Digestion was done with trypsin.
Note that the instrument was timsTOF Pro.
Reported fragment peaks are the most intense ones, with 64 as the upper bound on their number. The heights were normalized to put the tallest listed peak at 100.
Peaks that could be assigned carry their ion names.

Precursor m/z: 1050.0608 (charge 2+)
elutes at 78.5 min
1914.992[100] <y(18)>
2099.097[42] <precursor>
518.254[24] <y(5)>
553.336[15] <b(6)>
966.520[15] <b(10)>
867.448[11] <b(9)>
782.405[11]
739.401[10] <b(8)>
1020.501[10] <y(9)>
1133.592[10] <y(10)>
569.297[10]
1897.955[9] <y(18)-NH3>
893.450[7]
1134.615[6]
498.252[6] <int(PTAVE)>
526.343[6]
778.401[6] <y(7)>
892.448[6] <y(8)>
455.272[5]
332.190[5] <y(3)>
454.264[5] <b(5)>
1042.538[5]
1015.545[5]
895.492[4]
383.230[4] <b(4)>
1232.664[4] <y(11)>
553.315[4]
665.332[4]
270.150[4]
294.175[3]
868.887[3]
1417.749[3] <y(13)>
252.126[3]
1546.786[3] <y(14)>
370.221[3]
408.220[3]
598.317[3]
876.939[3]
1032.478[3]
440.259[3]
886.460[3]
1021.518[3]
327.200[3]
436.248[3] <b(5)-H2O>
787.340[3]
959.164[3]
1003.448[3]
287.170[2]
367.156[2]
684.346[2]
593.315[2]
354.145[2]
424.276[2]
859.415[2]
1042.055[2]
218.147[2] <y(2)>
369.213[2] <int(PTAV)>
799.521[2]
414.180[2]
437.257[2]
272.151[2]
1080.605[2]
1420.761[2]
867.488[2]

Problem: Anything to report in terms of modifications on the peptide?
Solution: No, nothing to report.

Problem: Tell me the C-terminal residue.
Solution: K = lysine.

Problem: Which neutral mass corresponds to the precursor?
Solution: A neutral mass of 2098.107 Da follows from (m/z − 1.00728) × 2.

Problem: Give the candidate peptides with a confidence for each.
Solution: AIPTAVEGQVLQNFLDANAK
Confidence: near certain

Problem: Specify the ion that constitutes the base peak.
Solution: m/z 1914.992 is y(18): the last 18 residues (PTAVEGQVLQNFLDANAK), charge 1+.